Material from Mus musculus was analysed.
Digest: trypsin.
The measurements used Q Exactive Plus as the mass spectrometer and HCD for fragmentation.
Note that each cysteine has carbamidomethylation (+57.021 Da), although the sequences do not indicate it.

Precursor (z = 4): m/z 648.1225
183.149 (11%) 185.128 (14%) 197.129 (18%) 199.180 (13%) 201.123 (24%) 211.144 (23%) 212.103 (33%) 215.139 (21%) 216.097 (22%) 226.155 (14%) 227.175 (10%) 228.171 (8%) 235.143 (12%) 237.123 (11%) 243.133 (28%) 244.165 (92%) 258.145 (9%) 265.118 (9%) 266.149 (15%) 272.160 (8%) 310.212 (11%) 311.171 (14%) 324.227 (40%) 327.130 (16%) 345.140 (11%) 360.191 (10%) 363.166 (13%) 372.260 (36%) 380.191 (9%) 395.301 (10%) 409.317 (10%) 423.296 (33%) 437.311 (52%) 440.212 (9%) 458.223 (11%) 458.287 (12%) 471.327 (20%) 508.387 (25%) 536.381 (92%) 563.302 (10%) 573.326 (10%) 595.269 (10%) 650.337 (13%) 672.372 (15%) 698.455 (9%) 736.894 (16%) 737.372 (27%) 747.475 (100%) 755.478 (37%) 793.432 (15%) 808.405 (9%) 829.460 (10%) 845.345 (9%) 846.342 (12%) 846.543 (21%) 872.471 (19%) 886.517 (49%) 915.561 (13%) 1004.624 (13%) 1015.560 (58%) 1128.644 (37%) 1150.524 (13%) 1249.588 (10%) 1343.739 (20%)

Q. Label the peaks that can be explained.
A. 244.165 -> y(2), 372.260 -> y(3), 471.327 -> y(4), 698.455 -> y(6), 755.478 -> y(7), 886.517 -> y(8), 1015.560 -> y(9), 1128.644 -> y(10), 1343.739 -> y(12), 672.372 -> y(12)(2+), 736.894 -> y(13)(2+), 793.432 -> y(14)(2+), 872.471 -> y(16)(2+), 197.129 -> b(2), 310.212 -> b(3), 423.296 -> b(4), 536.381 -> b(5), 747.475 -> b(7), 846.543 -> b(8), 226.155 -> y(2)-H2O, 915.561 -> b(9)-H2O, 395.301 -> a(4), 508.387 -> a(5), 183.149 -> int(PL-CO), 185.128 -> int(AL), 199.180 -> int(LL-CO), 211.144 -> int(PL), 212.103 -> int(PN), 215.139 -> int(LE-CO), 216.097 -> int(SQ), 227.175 -> int(LL), 228.171 -> int(VK), 243.133 -> int(LE), 258.145 -> int(VSA), 272.160 -> int(SAL), 311.171 -> int(PNV), 324.227 -> int(PLL), 327.130 -> int(ESQ-H2O), 345.140 -> int(ESQ), 437.311 -> int(PLLL), 458.223 -> int(LESQ)

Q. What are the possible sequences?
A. VPLLLPNVSALESQIEMGNIVKPK, 99%